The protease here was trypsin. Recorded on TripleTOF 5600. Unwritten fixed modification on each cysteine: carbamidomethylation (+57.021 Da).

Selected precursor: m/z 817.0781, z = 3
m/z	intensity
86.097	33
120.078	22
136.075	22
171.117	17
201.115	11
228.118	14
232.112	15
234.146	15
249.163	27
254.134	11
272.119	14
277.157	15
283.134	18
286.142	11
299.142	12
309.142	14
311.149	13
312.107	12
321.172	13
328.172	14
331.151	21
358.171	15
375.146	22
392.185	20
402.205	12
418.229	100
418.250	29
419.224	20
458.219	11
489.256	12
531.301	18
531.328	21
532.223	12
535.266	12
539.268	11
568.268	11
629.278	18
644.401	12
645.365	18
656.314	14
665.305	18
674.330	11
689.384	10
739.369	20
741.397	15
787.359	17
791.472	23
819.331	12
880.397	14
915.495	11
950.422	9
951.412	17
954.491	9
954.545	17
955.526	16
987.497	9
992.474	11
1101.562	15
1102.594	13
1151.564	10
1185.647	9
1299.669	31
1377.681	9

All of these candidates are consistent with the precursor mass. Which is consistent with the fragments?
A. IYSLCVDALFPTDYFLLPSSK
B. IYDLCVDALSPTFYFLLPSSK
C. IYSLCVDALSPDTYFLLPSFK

Select B (IYDLCVDALSPTFYFLLPSSK). The number of matched b and y ions is 7 for A, 10 for B and 1 for C.

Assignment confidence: near certain, 99%
Labelled peaks:
ion	m/z
y2	234.146
y3	321.172
y4	418.229
y6	644.401
y7	791.472
y8	954.545
b2	277.157
b3	392.185
b5	665.305
b8	950.422
y10-NH3	1185.647
y13-H2O²⁺	741.397
a2	249.163
int VDA	286.142
int PTFYF	656.314
imm L/I	86.097
imm F	120.078
imm Y	136.075